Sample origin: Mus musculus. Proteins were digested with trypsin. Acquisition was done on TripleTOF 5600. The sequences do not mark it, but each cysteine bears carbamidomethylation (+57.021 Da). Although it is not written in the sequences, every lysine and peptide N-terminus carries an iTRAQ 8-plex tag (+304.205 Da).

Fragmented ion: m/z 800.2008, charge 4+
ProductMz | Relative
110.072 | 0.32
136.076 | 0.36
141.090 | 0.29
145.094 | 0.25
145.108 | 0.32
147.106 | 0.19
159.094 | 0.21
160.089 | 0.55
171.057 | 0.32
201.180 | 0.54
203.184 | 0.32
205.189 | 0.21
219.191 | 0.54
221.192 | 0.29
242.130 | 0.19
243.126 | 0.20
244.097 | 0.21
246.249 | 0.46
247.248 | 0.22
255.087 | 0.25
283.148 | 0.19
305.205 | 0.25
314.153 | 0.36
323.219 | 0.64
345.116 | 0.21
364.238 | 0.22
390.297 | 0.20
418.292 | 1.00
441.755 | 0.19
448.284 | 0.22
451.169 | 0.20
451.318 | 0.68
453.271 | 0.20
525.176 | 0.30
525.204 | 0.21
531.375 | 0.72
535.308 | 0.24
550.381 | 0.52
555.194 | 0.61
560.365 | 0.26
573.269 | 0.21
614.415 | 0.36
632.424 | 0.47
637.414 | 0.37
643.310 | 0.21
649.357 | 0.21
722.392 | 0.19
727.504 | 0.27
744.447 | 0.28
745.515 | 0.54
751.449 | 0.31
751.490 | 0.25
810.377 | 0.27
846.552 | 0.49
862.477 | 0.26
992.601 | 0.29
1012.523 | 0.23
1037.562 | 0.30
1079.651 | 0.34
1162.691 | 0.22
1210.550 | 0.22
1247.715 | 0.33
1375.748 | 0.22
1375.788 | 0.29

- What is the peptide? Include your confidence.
  IITITGTQDQIQNAQYLLQNSVK (prob. 99%)

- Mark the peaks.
  136.076: imm Y
390.297: a1
418.292: b1
451.318: y1
531.375: b2
550.381: y2
614.415: b3-H2O
632.424: b3
637.414: y3
727.504: b4-H2O
745.515: b4
751.449: y4
846.552: b5
862.477: y5-NH3
992.601: y6
1247.715: b9
1375.788: b10

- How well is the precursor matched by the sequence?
  theoretical_mz=800.2052; error=-5.5 ppm.